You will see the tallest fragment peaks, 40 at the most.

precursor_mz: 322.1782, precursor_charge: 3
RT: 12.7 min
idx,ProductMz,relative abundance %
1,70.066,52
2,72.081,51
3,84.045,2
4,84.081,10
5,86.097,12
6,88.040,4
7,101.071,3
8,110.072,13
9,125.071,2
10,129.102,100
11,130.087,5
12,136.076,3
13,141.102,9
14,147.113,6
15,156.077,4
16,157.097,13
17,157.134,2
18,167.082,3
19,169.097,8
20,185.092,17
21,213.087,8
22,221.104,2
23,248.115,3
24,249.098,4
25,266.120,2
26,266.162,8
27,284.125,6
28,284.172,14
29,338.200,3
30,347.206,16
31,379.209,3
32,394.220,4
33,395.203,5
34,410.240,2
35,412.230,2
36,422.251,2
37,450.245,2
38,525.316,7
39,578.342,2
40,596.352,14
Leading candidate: GVDPALQHK
Confidence in the match: 0.99
Modified residues: none
Formula: C42H69N13O13
Monoisotopic mass: 963.5138 Da
Share of listed intensity explained: 93%
Bond coverage: 7 of 8
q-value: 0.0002
Measured neutral mass: 963.513 Da
Residues the ladder does not order: G1-V2
Identified fragments: y1 (147.11), y2 (284.17), y3 (412.23), y4 (525.32), y5 (596.35), y6^2 (347.21), b2 (157.10), y1-NH3 (130.09), y2-H2O (266.16), y3-H2O (394.22), y3-NH3 (395.20), a2 (129.10), internal PA-CO (141.10), internal PA (169.10), internal DP-CO (185.09), internal DP (213.09), internal DPA (284.13), internal LQH (379.21), internal PALQ (410.24), internal ALQH (450.25), imm P (70.07), imm V (72.08), imm Q-NH3 (84.05), imm K-NH3 (84.08), imm L/I (86.10), imm D (88.04), imm Q (101.07), imm H (110.07)

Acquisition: enzyme=trypsin. The spectra were recorded with HCD fragmentation.